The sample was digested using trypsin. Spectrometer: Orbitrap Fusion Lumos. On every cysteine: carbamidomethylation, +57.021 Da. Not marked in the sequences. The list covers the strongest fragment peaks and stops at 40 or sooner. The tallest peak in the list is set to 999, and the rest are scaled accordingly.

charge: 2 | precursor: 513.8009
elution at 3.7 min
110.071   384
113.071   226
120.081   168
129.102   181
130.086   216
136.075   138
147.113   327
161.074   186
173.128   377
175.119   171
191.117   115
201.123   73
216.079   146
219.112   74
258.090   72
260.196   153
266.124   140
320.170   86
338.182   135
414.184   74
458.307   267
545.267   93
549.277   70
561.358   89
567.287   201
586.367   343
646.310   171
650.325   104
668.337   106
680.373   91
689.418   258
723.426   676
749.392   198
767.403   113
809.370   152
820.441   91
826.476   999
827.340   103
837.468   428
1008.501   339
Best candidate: SLHQTTVIK
ID confidence: 99%
Chemical formula: C45H79N13O14; Monoisotopic mass: 1025.5869 Da; Mass error: +0.3 ppm; Intensity explained: 51%; Bond coverage: 7 of 8; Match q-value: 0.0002
Interpreted peaks: 147.113 = y1 +K, 260.196 = y2 +I, 561.358 = y5 +TTV, 689.418 = y6 +Q, 826.476 = y7 +H, 201.123 = b2 +SL, 338.182 = b3 +H, 567.287 = b5 +QT, 668.337 = b6 +T, 767.403 = b7 +V, 129.102 = y1-H2O, 130.086 = y1-NH3, 320.170 = b3-H2O, 549.277 = b5-H2O, 650.325 = b6-H2O, 749.392 = b7-H2O, 173.128 = a2, 266.124 = internal HQ, 110.071 = imm(H)